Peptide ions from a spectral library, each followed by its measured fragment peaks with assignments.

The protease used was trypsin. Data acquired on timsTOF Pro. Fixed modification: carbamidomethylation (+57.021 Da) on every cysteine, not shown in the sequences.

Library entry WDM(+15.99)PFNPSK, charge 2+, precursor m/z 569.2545
- mz 263.074 | height 82
- mz 282.112 | height 80
- mz 314.145 | height 79
- mz 324.141 | height 86
- mz 326.185 | height 88
- mz 331.175 | height 123
- mz 331.193 | height 236 | annotation y3
- mz 338.215 | height 81
- mz 339.649 | height 82
- mz 359.170 | height 223 | annotation int PFN
- mz 360.127 | height 91
- mz 363.175 | height 108
- mz 368.121 | height 246
- mz 373.131 | height 97
- mz 385.147 | height 96 | annotation b3-CH4SO
- mz 399.688 | height 88
- mz 402.676 | height 84
- mz 411.216 | height 80
- mz 414.212 | height 134
- mz 428.218 | height 115 | annotation y4-NH3
- mz 430.216 | height 109
- mz 431.141 | height 130 | annotation b3-H2O
- mz 435.174 | height 79
- mz 436.211 | height 102
- mz 441.663 | height 118
- mz 445.238 | height 309 | annotation y4
- mz 449.151 | height 103 | annotation b3
- mz 450.152 | height 385
- mz 460.230 | height 108
- mz 488.232 | height 86
- mz 507.210 | height 102
- mz 523.230 | height 125
- mz 537.254 | height 93 | annotation p-CH4SO^2
- mz 558.173 | height 92
- mz 560.744 | height 150 | annotation p-NH3^2
- mz 583.323 | height 79
- mz 588.189 | height 173
- mz 592.308 | height 93 | annotation y5
- mz 601.393 | height 97
- mz 603.271 | height 93
- mz 604.228 | height 113
- mz 629.271 | height 270 | annotation b5-CH4SO
- mz 672.332 | height 87 | annotation y6-NH3
- mz 676.243 | height 224
- mz 679.823 | height 119
- mz 689.357 | height 999 | annotation y6
- mz 698.286 | height 95
- mz 709.311 | height 80
- mz 725.358 | height 82
- mz 726.291 | height 114
- mz 727.337 | height 103
- mz 755.389 | height 95
- mz 762.288 | height 125
- mz 769.352 | height 84
- mz 772.399 | height 275 | annotation y7-CH4SO
- mz 788.350 | height 115
- mz 790.284 | height 311 | annotation b6-NH3
- mz 800.504 | height 81
- mz 806.355 | height 376
- mz 836.396 | height 304 | annotation y7
- mz 886.883 | height 87
- mz 887.425 | height 601 | annotation y8-CH4SO
- mz 906.424 | height 207
- mz 951.424 | height 415 | annotation y8
Certainty: confident

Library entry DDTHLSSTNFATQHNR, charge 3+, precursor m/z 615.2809
- mz 289.157 | height 64 | annotation y2
- mz 328.168 | height 96 | annotation y5^2
- mz 363.162 | height 51 | annotation int TNF
- mz 409.195 | height 129 | annotation y3-NH3
- mz 426.219 | height 334 | annotation y3
- mz 441.171 | height 65 | annotation a4
- mz 451.152 | height 69 | annotation b4-H2O
- mz 451.169 | height 48
- mz 469.167 | height 225 | annotation b4
- mz 477.196 | height 69 | annotation b9-H2O^2
- mz 493.208 | height 55
- mz 495.241 | height 63
- mz 499.572 | height 55
- mz 519.241 | height 56
- mz 536.227 | height 74
- mz 536.248 | height 120 | annotation y9-NH3^2
- mz 538.931 | height 65
- mz 545.272 | height 46
- mz 550.736 | height 42 | annotation b10-H2O^2
- mz 554.276 | height 437 | annotation y4
- mz 570.260 | height 49
- mz 577.274 | height 51
- mz 579.279 | height 64 | annotation y10-H2O^2
- mz 582.249 | height 281 | annotation b5
- mz 588.277 | height 42 | annotation y10^2
- mz 603.927 | height 67
- mz 609.279 | height 43 | annotation p-H2O^3
- mz 609.610 | height 65 | annotation p-NH3^3
- mz 609.940 | height 100 | annotation p-NH3^3 13C
- mz 611.297 | height 54
- mz 624.293 | height 68
- mz 638.301 | height 108 | annotation y5-NH3
- mz 651.266 | height 46 | annotation b6-H2O
- mz 655.325 | height 999 | annotation y5
- mz 669.282 | height 229 | annotation b6
- mz 679.833 | height 45 | annotation y12-NH3^2
- mz 680.328 | height 57
- mz 682.335 | height 56
- mz 726.362 | height 739 | annotation y6
- mz 736.343 | height 150
- mz 738.301 | height 204 | annotation b7-H2O
- mz 741.351 | height 65
- mz 756.309 | height 167 | annotation b7
- mz 803.327 | height 60
- mz 811.356 | height 53
- mz 812.410 | height 52
- mz 821.338 | height 161
- mz 839.353 | height 187 | annotation b8-H2O
- mz 855.413 | height 61 | annotation y7-H2O
- mz 873.432 | height 178 | annotation y7
- mz 883.411 | height 59
- mz 884.423 | height 72
- mz 908.386 | height 48
- mz 943.401 | height 67
- mz 953.391 | height 112 | annotation b9-H2O
- mz 971.401 | height 352 | annotation b9
- mz 987.474 | height 170 | annotation y8
- mz 1118.478 | height 42 | annotation b10
- mz 1157.534 | height 68 | annotation y10-H2O
- mz 1262.569 | height 42
- mz 1262.583 | height 167 | annotation y11
- mz 1375.666 | height 250 | annotation y12
- mz 1512.719 | height 144 | annotation y13
- mz 1843.825 | height 544 | annotation p
Certainty: confident

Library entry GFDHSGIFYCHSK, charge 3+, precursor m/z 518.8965
- mz 205.091 | height 63
- mz 236.074 | height 126
- mz 253.091 | height 89 | annotation int DH
- mz 281.069 | height 70
- mz 284.150 | height 99
- mz 284.158 | height 61
- mz 299.050 | height 71
- mz 311.124 | height 122
- mz 311.133 | height 69
- mz 334.658 | height 77
- mz 339.124 | height 151
- mz 340.159 | height 66
- mz 343.140 | height 74
- mz 343.663 | height 152
- mz 346.686 | height 61
- mz 365.121 | height 70
- mz 370.149 | height 62
- mz 371.203 | height 138 | annotation y3
- mz 385.125 | height 84 | annotation int CHS
- mz 390.070 | height 64
- mz 400.163 | height 160 | annotation int FDH
- mz 409.197 | height 60
- mz 413.228 | height 103
- mz 415.197 | height 62
- mz 429.185 | height 432 | annotation a4
- mz 457.188 | height 63 | annotation b4
- mz 467.726 | height 66
- mz 496.221 | height 71
- mz 505.573 | height 86
- mz 508.193 | height 71
- mz 510.259 | height 66
- mz 513.225 | height 123 | annotation p-NH3^3
- mz 526.203 | height 100 | annotation b5-H2O
- mz 528.200 | height 65
- mz 531.233 | height 270 | annotation y4
- mz 533.247 | height 65
- mz 544.216 | height 255 | annotation b5
- mz 567.262 | height 75
- mz 571.228 | height 92
- mz 573.238 | height 105 | annotation a6
- mz 574.291 | height 111
- mz 583.221 | height 359 | annotation b6-H2O
- mz 601.235 | height 589 | annotation b6
- mz 602.256 | height 112
- mz 613.239 | height 72
- mz 620.318 | height 119
- mz 654.844 | height 67
- mz 657.652 | height 67
- mz 676.286 | height 172 | annotation y5-H2O
- mz 686.324 | height 672 | annotation a7
- mz 694.294 | height 999 | annotation y5
- mz 696.323 | height 63
- mz 703.336 | height 70
- mz 704.333 | height 181
- mz 714.316 | height 498 | annotation b7
- mz 740.321 | height 70 | annotation y12-H2O^2
- mz 750.307 | height 124
- mz 824.343 | height 66 | annotation y6-NH3
- mz 841.362 | height 321 | annotation y6
- mz 843.371 | height 212 | annotation b8-H2O
- mz 905.455 | height 63
- mz 914.470 | height 100
- mz 1011.475 | height 80 | annotation y8
- mz 1024.445 | height 75 | annotation b9
Certainty: confident